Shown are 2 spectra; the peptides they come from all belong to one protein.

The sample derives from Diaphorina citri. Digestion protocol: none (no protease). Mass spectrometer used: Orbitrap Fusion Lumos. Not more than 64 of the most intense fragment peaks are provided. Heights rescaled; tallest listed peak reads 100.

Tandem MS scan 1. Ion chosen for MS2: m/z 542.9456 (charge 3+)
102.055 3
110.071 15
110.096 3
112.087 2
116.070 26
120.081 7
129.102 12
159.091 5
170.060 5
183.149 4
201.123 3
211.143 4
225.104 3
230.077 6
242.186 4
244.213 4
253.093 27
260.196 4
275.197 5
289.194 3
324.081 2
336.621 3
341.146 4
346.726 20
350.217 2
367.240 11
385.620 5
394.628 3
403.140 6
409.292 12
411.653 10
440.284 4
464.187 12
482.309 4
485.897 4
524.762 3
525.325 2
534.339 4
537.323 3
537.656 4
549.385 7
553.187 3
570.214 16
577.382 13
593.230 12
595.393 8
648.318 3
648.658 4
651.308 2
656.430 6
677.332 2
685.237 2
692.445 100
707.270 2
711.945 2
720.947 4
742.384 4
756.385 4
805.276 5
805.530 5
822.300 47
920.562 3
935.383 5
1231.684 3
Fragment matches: 116.07 is y1 | 482.31 is y4 | 595.39 is y5 | 692.45 is y6 | 346.73 is y6(2+) | 805.53 is y7 | 920.56 is y8 | 253.09 is b2 | 464.19 is b4 | 593.23 is b5 | 707.27 is b6 | 822.30 is b7 | 411.65 is b7(2+) | 935.38 is b8 | 651.31 is b11(2+) | 756.39 is b13(2+) | 211.14 is y2-H2O | 805.28 is b7-NH3 | 403.14 is b7-NH3(2+) | 230.08 is internal-ND | 341.15 is internal-PNE | 570.21 is internal-PNEND | 577.38 is internal-PIRPI | 102.06 is imm E | 110.07 is imm H | 112.09 is imm R-NH3
Sequence: HDPNENDLPIRPIP (prob. 0.99)

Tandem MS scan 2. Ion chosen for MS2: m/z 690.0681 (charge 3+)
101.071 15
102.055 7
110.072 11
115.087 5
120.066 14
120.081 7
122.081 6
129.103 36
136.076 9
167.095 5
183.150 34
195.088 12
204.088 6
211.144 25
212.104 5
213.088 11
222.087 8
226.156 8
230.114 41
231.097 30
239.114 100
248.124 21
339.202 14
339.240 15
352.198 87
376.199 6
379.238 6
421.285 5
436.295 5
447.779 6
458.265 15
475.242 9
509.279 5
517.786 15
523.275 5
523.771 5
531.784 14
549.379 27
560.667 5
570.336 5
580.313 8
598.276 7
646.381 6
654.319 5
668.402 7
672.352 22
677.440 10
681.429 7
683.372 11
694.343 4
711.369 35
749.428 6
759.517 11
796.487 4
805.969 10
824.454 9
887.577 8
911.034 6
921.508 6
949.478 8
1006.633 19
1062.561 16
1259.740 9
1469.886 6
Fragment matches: 120.07 is y1 | 248.12 is y2 | 458.27 is y4 | 668.40 is y6 | 1006.63 is y9 | 239.11 is b2 | 352.20 is b3 | 949.48 is b8 | 475.24 is b8(2+) | 1062.56 is b9 | 531.78 is b9(2+) | 580.31 is b10(2+) | 749.43 is b13(2+) | 805.97 is b14(2+) | 911.03 is b16(2+) | 102.06 is y1-H2O | 230.11 is y2-H2O | 231.10 is y2-NH3 | 523.28 is b9-NH3(2+) | 183.15 is internal-IP-CO | 211.14 is internal-IP | 226.16 is internal-PK | 339.20 is internal-PIQ | 339.24 is internal-IPK | 421.29 is internal-PIPI | 436.30 is internal-PIKP | 549.38 is internal-PIKPI | 711.37 is internal-PKENEL | 101.07 is imm Q | 110.07 is imm H | 523.77 is b9-NH3(2+) 13C
Sequence: THIPKENELPIKPIPIQT (prob. 0.99)

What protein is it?
Uncharacterized protein LOC103510411 isoform X1 (LOC103510411, A0A1S4ED84).

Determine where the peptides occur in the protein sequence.
THIPKENELPIKPIPIQT (143-160), HDPNENDLPIRPIP (161-174).

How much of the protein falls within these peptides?
32 of 271 residues, which is 12%.